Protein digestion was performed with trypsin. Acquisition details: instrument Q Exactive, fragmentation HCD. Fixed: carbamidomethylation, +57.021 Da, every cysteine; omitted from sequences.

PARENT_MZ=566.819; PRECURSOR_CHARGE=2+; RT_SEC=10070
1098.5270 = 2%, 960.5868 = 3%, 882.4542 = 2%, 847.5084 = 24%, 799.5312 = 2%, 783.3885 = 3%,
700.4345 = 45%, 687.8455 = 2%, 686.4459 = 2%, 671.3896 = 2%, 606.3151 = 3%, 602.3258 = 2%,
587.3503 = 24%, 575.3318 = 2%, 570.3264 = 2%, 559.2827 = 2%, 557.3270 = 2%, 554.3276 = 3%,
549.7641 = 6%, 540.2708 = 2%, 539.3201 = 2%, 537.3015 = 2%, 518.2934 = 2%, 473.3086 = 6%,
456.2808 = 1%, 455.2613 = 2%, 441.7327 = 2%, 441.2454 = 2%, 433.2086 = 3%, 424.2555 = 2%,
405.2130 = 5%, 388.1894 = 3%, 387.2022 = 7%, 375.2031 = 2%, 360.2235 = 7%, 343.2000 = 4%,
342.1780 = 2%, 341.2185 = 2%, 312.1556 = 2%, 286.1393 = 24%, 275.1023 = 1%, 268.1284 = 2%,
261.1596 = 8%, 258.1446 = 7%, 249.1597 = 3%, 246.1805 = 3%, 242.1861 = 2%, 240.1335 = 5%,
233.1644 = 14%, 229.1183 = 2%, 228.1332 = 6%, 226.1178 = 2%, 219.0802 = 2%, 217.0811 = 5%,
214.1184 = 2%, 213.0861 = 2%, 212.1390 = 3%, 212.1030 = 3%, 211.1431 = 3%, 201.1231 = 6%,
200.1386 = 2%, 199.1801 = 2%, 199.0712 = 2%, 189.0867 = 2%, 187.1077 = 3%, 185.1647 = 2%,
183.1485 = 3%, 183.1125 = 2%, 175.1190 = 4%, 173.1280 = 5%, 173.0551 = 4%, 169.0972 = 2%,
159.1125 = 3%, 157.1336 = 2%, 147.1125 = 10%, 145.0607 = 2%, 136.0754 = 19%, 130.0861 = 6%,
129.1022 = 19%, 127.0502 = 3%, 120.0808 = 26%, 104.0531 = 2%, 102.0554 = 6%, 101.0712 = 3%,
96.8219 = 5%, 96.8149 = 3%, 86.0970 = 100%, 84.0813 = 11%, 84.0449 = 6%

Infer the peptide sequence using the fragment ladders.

Taking the precursor at m/z 566.819 with its charge of 2+, we get a neutral mass of 1131.623 Da.

From the C-terminus, the y series, with water plus one proton (19.018) as its origin:
y1 147.1125: +128.0947 = K
y2 246.1805: +99.0680 = V
y3 360.2235: +114.0430 = N
y4 473.3086: +113.0851 = L/I
y5 587.3503: +114.0417 = N
y6 700.4345: +113.0842 = L/I
y7 847.5084: +147.0739 = F
y8 960.5868: +113.0784 = L/I
Step from the last y ion to MH+: 172.04 = a gap, perhaps D + G

b fragments, read from the N-terminus, starting with one proton (1.007):
b2 173.0551: +172.0478 = a gap, perhaps D + G
b3 286.1393: +113.0842 = L/I
b4 433.2086: +147.0693 = F

Result: (172.0478 Da)LFLNLNVK, incomplete where a mass is shown. L stands for leucine or isoleucine, which have the same mass.

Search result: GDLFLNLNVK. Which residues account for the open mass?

GD weighs 172.048, for the gap of 172.0478.
The peptide's calculated mass is 1131.629 Da.

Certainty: confident
Interpreted peaks: 84.0813 K-NH3 immonium | 86.0970 L/I immonium | 120.0808 F immonium | 129.1022 y(1)-H2O | 130.0861 y(1)-NH3 | 145.0607 a(2) | 147.1125 y(1) | 173.0551 b(2) | 200.1386 int(LN-CO) | 201.1231 int(DL-CO) | 214.1184 int(NV) | 228.1332 int(LN) | 229.1183 int(DL) | 233.1644 int(LF-CO) | 246.1805 y(2) | 258.1446 a(3) | 261.1596 int(LF) | 268.1284 b(3)-H2O | 286.1393 b(3) | 341.2185 int(LNL) | 342.1780 int(NLN) | 343.2000 y(3)-NH3 | 360.2235 y(3) | 375.2031 int(FLN) | 405.2130 a(4) | 424.2555 y(7)(2+) | 433.2086 b(4) | 441.2454 int(NLNV) | 455.2613 int(LNLN) | 456.2808 y(4)-NH3 | 473.3086 y(4) | 570.3264 y(5)-NH3 | 587.3503 y(5) | 700.4345 y(6) | 847.5084 y(7) | 960.5868 y(8)